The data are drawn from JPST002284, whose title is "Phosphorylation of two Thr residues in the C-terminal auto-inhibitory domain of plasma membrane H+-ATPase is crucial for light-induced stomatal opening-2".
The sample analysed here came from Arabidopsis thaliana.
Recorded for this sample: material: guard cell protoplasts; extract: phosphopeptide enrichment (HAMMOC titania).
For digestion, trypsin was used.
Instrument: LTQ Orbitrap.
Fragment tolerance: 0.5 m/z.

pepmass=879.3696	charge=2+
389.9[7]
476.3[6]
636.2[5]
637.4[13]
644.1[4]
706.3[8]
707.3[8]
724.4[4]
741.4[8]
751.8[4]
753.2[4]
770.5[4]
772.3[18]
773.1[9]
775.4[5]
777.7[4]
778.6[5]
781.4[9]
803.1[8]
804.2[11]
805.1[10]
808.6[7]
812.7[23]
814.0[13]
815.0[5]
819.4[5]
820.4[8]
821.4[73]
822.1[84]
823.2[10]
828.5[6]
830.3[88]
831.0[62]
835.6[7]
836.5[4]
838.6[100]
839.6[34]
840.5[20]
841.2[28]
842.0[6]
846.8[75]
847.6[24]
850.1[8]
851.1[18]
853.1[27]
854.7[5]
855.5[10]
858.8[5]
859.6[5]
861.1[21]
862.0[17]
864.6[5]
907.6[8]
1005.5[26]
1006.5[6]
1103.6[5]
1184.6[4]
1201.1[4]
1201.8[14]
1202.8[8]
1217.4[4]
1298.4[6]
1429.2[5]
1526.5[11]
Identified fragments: 476.3 (y4) | 741.4 (y7) | 838.6 (y8) | 1005.5 (y9) | 1201.8 (y11) | 753.2 (b8) | 1526.5 (b15) | 724.4 (y7-17) | 907.6 (y9-98) | 1103.6 (y11-98) | 636.2 (b7-18) | 822.1 (b9-98) | 830.3 (parent-98(2+)) | 823.2 (b9-98+i) | 839.6 (y8+i) | 1202.8 (y11+i)
Assignment: TGGSSS[Phospho]PVS[Phospho]PPPAMIGR
Est. probability: 50%
Close rivals: TGGS[Phospho]SSPVS[Phospho]PPPAMIGR (confidence 25%); TGGSS[Phospho]SPVS[Phospho]PPPAMIGR (confidence 15%); T[Phospho]GGSSSPVS[Phospho]PPPAMIGR (confidence 5%)
Precursor neutral mass: 1756.725 Da